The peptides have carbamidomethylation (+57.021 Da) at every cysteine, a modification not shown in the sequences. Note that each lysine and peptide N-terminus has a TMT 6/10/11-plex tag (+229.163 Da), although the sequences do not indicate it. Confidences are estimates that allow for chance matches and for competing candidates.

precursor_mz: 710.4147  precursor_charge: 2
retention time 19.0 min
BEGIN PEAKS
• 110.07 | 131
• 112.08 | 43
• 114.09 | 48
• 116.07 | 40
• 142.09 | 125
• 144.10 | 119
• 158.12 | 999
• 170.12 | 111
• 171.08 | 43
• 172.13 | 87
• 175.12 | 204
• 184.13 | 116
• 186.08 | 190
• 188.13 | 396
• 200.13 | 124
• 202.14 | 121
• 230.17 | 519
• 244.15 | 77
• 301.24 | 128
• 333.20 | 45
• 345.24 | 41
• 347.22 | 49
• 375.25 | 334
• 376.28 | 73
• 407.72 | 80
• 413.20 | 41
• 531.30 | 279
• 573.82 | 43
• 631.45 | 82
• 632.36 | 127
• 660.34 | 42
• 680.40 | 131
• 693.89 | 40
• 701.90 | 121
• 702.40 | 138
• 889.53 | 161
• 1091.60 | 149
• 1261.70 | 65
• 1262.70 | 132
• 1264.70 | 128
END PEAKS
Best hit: VSDEEKVR
Reliability: 99%
Modifications: only the fixed ones; Formula: C55[13C]8H108N14[15N]2O20; Explained intensity: 32%; Bond coverage: 6 of 7; Protein match: F-actin-capping protein subunit alpha-1 (Capza1, P47753); Protein's organism: Mus musculus
Explained peaks:
mz,ion
175.12,y1
631.45,y3
889.53,y5
1091.60,y7
531.30,b3
660.34,b4
573.82,b6++
301.24,a1
701.90,prec-NH3++
230.17,tag ion
702.40,prec-NH3++ isotope

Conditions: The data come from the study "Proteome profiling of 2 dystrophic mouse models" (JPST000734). Organism: Mus musculus. Recorded for this sample: strain: C57BL/6 background; material: tibialis anterior muscle; health: mixed: healthy and Duchenne muscular dystrophy models; time: 16 weeks of age; multiplexed genotypes: wild type, mdx, mdx52 (3 mice each); fraction: IEF fraction 61. The protease used was trypsin. Instrument: Q Exactive, HCD.